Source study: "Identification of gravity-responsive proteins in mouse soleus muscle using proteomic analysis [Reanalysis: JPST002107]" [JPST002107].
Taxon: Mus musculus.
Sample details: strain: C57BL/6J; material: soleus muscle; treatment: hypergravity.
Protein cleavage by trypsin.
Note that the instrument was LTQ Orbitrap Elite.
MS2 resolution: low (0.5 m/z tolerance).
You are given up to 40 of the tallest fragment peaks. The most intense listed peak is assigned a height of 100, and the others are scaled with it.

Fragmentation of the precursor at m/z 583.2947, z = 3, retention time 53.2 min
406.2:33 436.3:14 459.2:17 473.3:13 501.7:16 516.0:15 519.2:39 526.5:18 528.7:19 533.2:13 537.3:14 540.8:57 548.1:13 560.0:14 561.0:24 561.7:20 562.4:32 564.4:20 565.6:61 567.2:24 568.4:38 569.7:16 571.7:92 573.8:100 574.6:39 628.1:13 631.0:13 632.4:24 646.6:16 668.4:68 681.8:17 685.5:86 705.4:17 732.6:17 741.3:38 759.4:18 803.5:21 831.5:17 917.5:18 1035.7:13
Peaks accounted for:
459.2: b(9)++
473.3: y(8)++
537.3: y(10)++
540.8: b(10)++
564.4: y(5)-NH3
628.1: b(12)++
646.6: y(12)++
668.4: y(6)
803.5: b(8)
831.5: y(7)
917.5: b(9)
Candidates, best first:
1) K(cam)ALSSMGANYSSYLAK (20%)
2) (cam)-KALSSMGANYSSYLAK (10%)
3) KALSSM(cam)GANYSSYLAK (5%)
4) another sequence or form (65%)
Localization is not certain.
Neutral mass: 1746.862 Da